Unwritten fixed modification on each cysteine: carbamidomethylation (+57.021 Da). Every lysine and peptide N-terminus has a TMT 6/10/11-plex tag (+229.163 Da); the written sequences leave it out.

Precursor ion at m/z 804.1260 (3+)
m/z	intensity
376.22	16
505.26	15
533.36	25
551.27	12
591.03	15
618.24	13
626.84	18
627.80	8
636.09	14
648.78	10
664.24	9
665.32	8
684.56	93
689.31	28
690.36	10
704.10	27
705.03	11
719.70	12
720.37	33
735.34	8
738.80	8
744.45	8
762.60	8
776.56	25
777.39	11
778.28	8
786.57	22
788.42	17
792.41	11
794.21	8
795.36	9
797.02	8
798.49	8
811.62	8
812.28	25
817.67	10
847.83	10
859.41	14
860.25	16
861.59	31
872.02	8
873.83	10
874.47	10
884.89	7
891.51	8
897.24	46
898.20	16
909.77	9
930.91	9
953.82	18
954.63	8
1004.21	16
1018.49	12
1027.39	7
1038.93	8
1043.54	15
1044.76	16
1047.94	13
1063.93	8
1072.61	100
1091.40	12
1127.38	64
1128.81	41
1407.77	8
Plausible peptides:
1. SSFLLNLPEDAIAVAIEK, carrying a sodium ion in place of a proton (+21.982 Da) at an undetermined site | fairly high, 90%
Measured neutral mass: 2409.356 Da
Labelled peaks: 684.56 (b10^2) | 897.24 (b15^2) | 720.37 (b11^2) | 861.59 (b14^2) | 689.31 (y4) | 704.10 (y11^2) | 776.56 (b12^2) | 812.28 (b13^2) | 788.42 (y5) | 376.22 (y1) | 1004.21 (y16^2) | 1043.54 (y8) | 591.03 (y9^2) | 505.26 (y2) | 859.41 (y6) | 618.24 (y3) | 1047.94 (y17^2) | 551.27 (b3) | 690.36 (y4 isotope) | 873.83 (y14^2) | 817.67 (y13^2) | 930.91 (y15^2) | 664.24 (b4) | 891.51 (b6)

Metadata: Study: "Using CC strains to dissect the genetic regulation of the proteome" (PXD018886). The sample material stems from Mus musculus. Liver lysed in urea/EPPS, reduced, alkylated, Lys-C/trypsin digested, TMT11plex labelled with pooled reference channel, basic pH reversed-phase fractionation (12 of 24 fractions), nanoLC on Accucore C18, Orbitrap Fusion Lumos SPS-MS3. The sample: material: liver; strain: Collaborative Cross inbred strains (mixed); mixed: 10 Collaborative Cross mice of both sexes plus pooled reference channel. The peptides come from proteins digested with trypsin. The fragmentation method was CID, and the measurements were made on Orbitrap Fusion Lumos. Fragment m/z values are accurate only to about 0.5.